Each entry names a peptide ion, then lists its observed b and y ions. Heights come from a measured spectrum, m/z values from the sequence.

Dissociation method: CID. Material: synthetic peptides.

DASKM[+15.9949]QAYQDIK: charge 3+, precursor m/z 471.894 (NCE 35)
147.113	1	y1
187.071	11	b2
188.116	1	y3++
252.145	1	y4++
260.197	9	y2
274.103	1	b3
275.121	1	b5++
333.676	4	y5++
339.150	3	b6++
369.195	2	y6++
374.668	16	b7++
402.198	1	b4
456.200	4	b8++
503.282	7	y4
506.742	1	y8++
520.229	1	b9++
549.234	1	b5
570.790	7	y9++
577.743	12	b10++
614.306	100	y10++
634.285	2	b11++
649.824	1	y11++
666.346	24	y5
677.292	2	b6
737.383	3	y6
748.329	2	b7
865.441	1	y7
911.393	1	b8
1012.477	1	y8
1140.572	1	y9

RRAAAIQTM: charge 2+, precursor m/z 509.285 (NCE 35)
150.058	10	y1
228.146	3	b4++
251.106	39	y2
263.664	10	b5++
313.210	21	b2
320.206	23	b6++
379.165	7	y3
384.235	100	b7++
384.247	100	b3
431.234	2	y8++
434.759	53	b8++
455.284	10	b4
492.249	80	y4
526.321	6	b5
563.286	2	y5
634.323	2	y6
639.405	17	b6
705.360	12	y7
767.464	15	b7
861.461	6	y8
868.511	1	b8

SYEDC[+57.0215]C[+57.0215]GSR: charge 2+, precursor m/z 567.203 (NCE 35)
175.119	2	y1
240.105	1	y4++
251.103	31	b2
262.151	4	y2
319.172	17	y3
320.121	3	y5++
377.634	1	y6++
380.145	15	b3
442.155	18	y7++
479.203	21	y4
495.172	14	b4
523.687	12	y8++
639.234	29	y5
655.203	7	b5
754.261	79	y6
815.233	6	b6
872.255	2	b7
883.303	100	y7
959.287	4	b8
1046.367	1	y8

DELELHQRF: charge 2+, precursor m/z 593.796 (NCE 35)
166.086	1	y1
245.077	45	b2
294.156	9	y4++
322.187	22	y2
350.698	15	y5++
358.161	26	b3
369.177	1	b6++
415.219	12	y6++
433.206	5	b7++
450.246	77	y3
471.761	100	y7++
487.203	36	b4
511.257	84	b8++
536.283	51	y8++
587.305	98	y4
600.288	4	b5
700.389	89	y5
737.346	33	b6
829.432	55	y6
865.405	14	b7
942.516	16	y7
1021.506	1	b8
1071.558	1	y8

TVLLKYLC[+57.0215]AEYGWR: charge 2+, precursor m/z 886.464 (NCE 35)
314.207	14	b3
361.198	3	y2
416.271	2	b7++
418.220	7	y3
427.292	11	b4
471.200	1	y7++
496.286	2	b8++
555.386	4	b5
581.283	21	y4
596.326	1	b10++
609.274	4	y9++
673.322	25	y10++
706.368	3	b12++
710.326	14	y5
718.450	27	b6
729.864	22	y11++
781.363	18	y6
786.406	33	y12++
799.408	6	b13++
831.534	18	b7
835.940	5	y13++
941.393	46	y7
991.565	7	b8
1054.477	58	y8
1062.602	5	b9
1191.644	10	b10
1217.541	100	y9
1345.636	26	y10
1354.708	5	b11
1411.729	2	b12
1458.720	5	y11
1571.804	1	y12
1597.808	5	b13

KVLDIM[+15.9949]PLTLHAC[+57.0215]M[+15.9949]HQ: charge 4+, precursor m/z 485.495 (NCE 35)
147.076	1	y1
171.131	1	b3++
216.089	1	y3++
228.171	1	b2
267.104	1	y6+++
284.135	1	y2
285.186	1	b5++
296.104	1	y4++
331.623	1	y5++
338.481	1	y8+++
341.255	3	b3
358.704	100	b6++
376.176	2	y9+++
400.152	1	y6++
407.231	2	b7++
408.527	37	y10+++
426.581	1	b11+++
431.171	1	y3
450.260	6	b12+++
456.282	11	b4
456.694	11	y7++
457.539	32	y11+++
463.773	4	b8++
495.233	20	y12+++
503.604	1	b13+++
507.218	16	y8++
514.296	1	b9++
533.576	3	y13+++
552.615	2	b14+++
563.760	3	y9++
569.366	52	b5
571.270	5	y14+++
591.201	1	y4
598.302	7	b15+++
604.293	8	y15+++
639.368	1	b11++
662.238	6	y5
674.886	1	b12++
685.804	4	y11++
716.401	8	b6
742.346	1	y12++
799.297	1	y6
813.454	1	b7
828.419	1	b14++
856.402	1	y14++
912.381	1	y7
1013.429	1	y8
1223.566	1	y10

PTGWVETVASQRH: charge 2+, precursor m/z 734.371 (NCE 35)
256.129	6	b3
312.178	8	y2
349.191	1	y6++
440.236	9	y3
442.208	22	b4
464.236	1	y8++
527.268	45	y4
541.277	24	b5
598.306	85	y5
606.810	5	y10++
635.320	55	y11++
656.836	22	b12++
670.320	30	b6
685.844	27	y12++
697.374	28	y6
771.367	6	b7
798.422	68	y7
870.436	10	b8
927.464	100	y8
941.473	12	b9
1026.533	71	y9
1028.505	5	b10
1156.563	3	b11
1212.612	7	y10
1269.633	8	y11
1312.664	47	b12
1370.681	2	y12

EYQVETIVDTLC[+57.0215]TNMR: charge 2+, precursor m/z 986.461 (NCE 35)
293.113	1	b2
306.159	2	y2
420.202	6	y3
421.172	6	b3
520.240	5	b4
521.250	23	y4
555.258	1	y9++
611.800	1	y10++
649.283	7	b5
662.323	1	y11++
681.281	69	y5
750.330	7	b6
776.379	1	y13++
794.365	25	y6
840.408	6	y14++
863.415	22	b7
895.412	27	y7
921.940	1	y15++
962.483	29	b8
1010.439	77	y8
1077.510	5	b9
1109.508	100	y9
1178.558	13	b10
1222.592	20	y10
1291.642	10	b11
1323.640	26	y11
1451.672	9	b12
1452.682	24	y12
1551.750	6	y13
1552.720	8	b13
1666.763	3	b14
1679.809	1	y14
1797.803	4	b15

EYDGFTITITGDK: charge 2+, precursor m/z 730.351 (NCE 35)
262.140	1	y2
293.113	2	b2
317.674	1	y6++
319.161	8	y3
374.216	1	y7++
408.140	2	b3
420.209	27	y4
465.162	1	b4
498.274	2	y9++
533.293	14	y5
584.298	15	y11++
612.230	12	b5
634.341	84	y6
665.830	3	y12++
713.278	23	b6
747.425	34	y7
826.362	8	b7
848.472	100	y8
927.409	3	b8
995.541	12	y9
1040.494	3	b9
1052.562	16	y10
1141.541	2	b10
1167.589	23	y11
1198.563	1	b11
1313.590	2	b12
1330.652	1	y12

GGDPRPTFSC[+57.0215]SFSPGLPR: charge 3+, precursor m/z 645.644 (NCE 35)
193.132	1	y3++
230.077	1	b3
242.119	1	b5++
270.169	13	y5++
272.172	18	y2
290.646	1	b6++
313.685	7	y6++
327.130	1	b4
341.169	1	b7++
385.256	3	y3
387.219	2	y7++
414.704	2	b8++
430.735	2	y8++
442.277	8	y4
458.220	5	b9++
483.231	3	b5
510.750	5	y9++
538.235	14	b10++
539.330	70	y5
554.266	5	y10++
580.284	3	b6
581.751	22	b11++
626.362	54	y6
655.285	26	b12++
678.324	1	y12++
681.331	4	b7
698.801	100	b13++
773.430	17	y7
775.838	4	b15++
828.400	5	b8
832.380	66	b16++
853.428	8	y15++
860.462	17	y8
880.907	1	b17++
915.432	5	b9
1020.493	2	y9
1075.463	3	b10
1107.525	1	y10
1162.495	3	b11
1309.563	3	b12
1396.595	4	b13